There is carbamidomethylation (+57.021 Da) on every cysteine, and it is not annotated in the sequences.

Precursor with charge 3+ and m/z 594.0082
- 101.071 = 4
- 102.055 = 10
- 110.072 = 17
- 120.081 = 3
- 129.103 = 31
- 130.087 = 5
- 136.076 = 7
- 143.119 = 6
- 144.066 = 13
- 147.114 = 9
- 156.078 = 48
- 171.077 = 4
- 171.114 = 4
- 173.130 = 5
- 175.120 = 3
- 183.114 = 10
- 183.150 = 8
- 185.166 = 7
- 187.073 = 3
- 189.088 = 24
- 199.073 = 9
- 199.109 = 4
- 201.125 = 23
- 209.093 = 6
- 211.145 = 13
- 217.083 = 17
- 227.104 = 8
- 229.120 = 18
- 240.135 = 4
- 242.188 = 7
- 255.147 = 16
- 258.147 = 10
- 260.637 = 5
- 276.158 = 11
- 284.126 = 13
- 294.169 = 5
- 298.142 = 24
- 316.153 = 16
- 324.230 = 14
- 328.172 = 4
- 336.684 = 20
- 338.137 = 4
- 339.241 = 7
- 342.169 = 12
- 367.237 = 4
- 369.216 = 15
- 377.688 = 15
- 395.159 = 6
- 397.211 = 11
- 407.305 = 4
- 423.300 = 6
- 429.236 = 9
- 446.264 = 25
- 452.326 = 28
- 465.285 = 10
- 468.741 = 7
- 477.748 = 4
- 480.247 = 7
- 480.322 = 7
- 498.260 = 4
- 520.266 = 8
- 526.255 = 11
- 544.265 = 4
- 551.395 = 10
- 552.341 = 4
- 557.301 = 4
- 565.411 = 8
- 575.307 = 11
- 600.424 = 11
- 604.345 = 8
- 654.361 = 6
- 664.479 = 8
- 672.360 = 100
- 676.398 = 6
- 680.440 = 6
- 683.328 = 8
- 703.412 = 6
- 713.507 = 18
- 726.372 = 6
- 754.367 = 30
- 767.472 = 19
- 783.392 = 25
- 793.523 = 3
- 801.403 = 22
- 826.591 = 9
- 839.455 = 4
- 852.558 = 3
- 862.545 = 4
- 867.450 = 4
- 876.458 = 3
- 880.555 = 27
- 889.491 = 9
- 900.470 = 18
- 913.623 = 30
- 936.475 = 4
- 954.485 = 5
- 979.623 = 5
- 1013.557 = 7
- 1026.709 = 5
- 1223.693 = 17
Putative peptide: DTVIKPLLVEPEGIEK [99%]
Molecular formula: C81H138N18O26; Precursor error: -0.1 ppm; Matched intensity: 51%; Cleavages seen: 12 of 15; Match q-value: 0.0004; Protein match: Pregnancy zone protein-like isoform X1 (LOC113922136, A0A6J2D000); Residues: 899-914
Fragment annotation:
ion	m/z
imm E	102.06
y1-H2O	129.10
y1-NH3	130.09
y1	147.11
a2	189.09
b2-H2O	199.07
b2	217.08
y2-H2O	258.15
y2	276.16
int. PEG	284.13
b3-H2O	298.14
b3	316.15
int. PLL	324.23
y6-NH3++	328.17
y6++	336.68
int. IKP	339.24
int. PEGI	397.21
int. PLLV	423.30
b4	429.24
y4	446.26
int. IKPL	452.33
int. PEGIE	526.26
int. PLLVE	552.34
y5-H2O	557.30
y5	575.31
y6	672.36
y12++	676.40
b7	767.47
y7-H2O	783.39
y7	801.40
a8	852.56
b8-H2O	862.55
b8	880.56
y8	900.47
b9	979.62
y9	1013.56
y11	1223.69
Apparently also in the isolation window: RHPEYAISLLLRLAK/3 at m/z 594.02, with b2 294.17, b4 520.27, y5 600.42, b5 683.33, y6 713.51, b6 754.37, y7 826.59, b7 867.45, y8 913.62, b8 954.49, y9 1026.71

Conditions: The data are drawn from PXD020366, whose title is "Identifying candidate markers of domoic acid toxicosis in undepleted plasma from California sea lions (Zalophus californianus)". Source species: Zalophus californianus. Recorded for this sample: material: plasma, undepleted. The protease used was trypsin. Measured on Orbitrap Fusion Lumos.